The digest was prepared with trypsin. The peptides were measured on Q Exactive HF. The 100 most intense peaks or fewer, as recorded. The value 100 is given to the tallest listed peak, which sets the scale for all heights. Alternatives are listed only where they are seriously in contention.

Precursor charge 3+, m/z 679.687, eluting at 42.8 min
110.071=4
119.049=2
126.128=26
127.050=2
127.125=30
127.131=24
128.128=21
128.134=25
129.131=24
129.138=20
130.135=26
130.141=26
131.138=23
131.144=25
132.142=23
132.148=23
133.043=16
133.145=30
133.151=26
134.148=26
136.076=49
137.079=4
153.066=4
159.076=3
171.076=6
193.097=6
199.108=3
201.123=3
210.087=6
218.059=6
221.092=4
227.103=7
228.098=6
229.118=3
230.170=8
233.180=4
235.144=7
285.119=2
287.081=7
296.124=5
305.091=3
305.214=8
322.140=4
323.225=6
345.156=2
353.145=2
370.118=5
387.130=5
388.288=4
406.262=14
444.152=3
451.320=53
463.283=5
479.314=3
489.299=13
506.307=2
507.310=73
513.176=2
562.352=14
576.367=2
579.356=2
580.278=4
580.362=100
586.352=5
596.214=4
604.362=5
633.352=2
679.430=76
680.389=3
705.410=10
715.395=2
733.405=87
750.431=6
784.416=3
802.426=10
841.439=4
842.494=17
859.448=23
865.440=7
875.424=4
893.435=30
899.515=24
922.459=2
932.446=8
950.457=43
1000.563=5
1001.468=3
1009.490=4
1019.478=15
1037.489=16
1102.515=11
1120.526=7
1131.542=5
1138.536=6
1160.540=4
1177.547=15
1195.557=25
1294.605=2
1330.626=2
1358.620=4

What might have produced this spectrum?
[TMTpro]-TTPEC[Carbamidomethyl]GSTGYVEK[TMTpro]
Estimated confidence: 0.99

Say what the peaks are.
126.128 -> reporter | 127.125 -> reporter | 127.131 -> reporter | 128.128 -> reporter | 128.134 -> reporter | 129.131 -> reporter | 129.138 -> reporter | 130.135 -> reporter | 130.141 -> reporter | 131.138 -> reporter | 131.144 -> reporter | 132.142 -> reporter | 132.148 -> reporter | 133.043 -> immonium C(cam) | 133.145 -> reporter | 133.151 -> reporter | 134.148 -> reporter | 136.076 -> immonium Y | 137.079 -> immonium Y M+1 | 159.076 -> internal-TG | 193.097 -> internal-GY-CO | 199.108 -> internal-TP | 201.123 -> internal-VE-CO | 218.059 -> internal-C[Carbamidomethyl]G | 221.092 -> internal-GY | 227.103 -> internal-PE | 229.118 -> internal-VE | 287.081 -> internal-C[Carbamidomethyl]GS-H2O | 305.091 -> internal-C[Carbamidomethyl]GS | 305.214 -> whole tag | 322.140 -> internal-TGY | 387.130 -> internal-PEC[Carbamidomethyl] | 406.262 -> b1 | 444.152 -> internal-PEC[Carbamidomethyl]G | 451.320 -> y1 | 479.314 -> a2 | 489.299 -> b2-H2O | 507.310 -> b2 | 562.352 -> y2-H2O | 576.367 -> a3 | 580.362 -> y2 | 586.352 -> b3-H2O | 604.362 -> b3 | 705.410 -> a4 | 715.395 -> b4-H2O | 733.405 -> b4 | 842.494 -> y4 | 865.440 -> a5 | 875.424 -> b5-H2O | 893.435 -> b5 | 899.515 -> y5 | 922.459 -> a6 | 932.446 -> b6-H2O | 950.457 -> b6 | 1000.563 -> y6 | 1009.490 -> a7 | 1019.478 -> b7-H2O | 1037.489 -> b7 | 1120.526 -> b8-H2O | 1138.536 -> b8 | 1177.547 -> b9-H2O | 1195.557 -> b9 | 1330.626 -> a10 | 1358.620 -> b10